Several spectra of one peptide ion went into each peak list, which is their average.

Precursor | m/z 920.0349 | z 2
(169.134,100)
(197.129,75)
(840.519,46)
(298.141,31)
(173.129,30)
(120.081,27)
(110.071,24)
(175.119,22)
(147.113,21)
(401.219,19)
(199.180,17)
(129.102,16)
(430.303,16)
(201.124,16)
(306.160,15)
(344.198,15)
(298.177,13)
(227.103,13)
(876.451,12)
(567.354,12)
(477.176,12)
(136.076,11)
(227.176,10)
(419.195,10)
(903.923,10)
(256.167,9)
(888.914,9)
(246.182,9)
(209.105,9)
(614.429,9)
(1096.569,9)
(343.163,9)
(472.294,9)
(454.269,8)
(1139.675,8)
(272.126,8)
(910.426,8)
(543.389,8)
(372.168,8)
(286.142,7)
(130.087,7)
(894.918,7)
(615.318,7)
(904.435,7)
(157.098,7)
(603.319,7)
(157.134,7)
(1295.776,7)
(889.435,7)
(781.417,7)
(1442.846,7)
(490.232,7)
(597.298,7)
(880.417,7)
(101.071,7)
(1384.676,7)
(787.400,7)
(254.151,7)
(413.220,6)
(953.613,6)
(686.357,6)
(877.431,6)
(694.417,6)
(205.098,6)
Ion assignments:
y1	147.113
y2	246.182
y4	430.303
y5	543.389
y6	614.429
y8	840.519
y9	953.613
y11	1139.675
y13	1295.776
y14	1442.846
b2	201.124
b3	298.177
y1-H2O	129.102
y1-NH3	130.087
a2	173.129
int. ALA	256.167
int. GVD	272.126
int. VDA	286.142
int. PEA	298.141
int. GVDA	343.163
int. PVF	344.198
int. PVFG	401.219
int. FGVD	419.195
int. PVFGVD	615.318
immonium F	120.081
Leading candidate: SIPVFGVDALPEALALVK (firm, 99%)
Modified residues: none; Formula: C87H143N19O24; Explained intensity: 41%; Backbone bonds with an ion: 12 of 17

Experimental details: The biological material was derived from Escherichia coli. MS/MS fragmentation: HCD.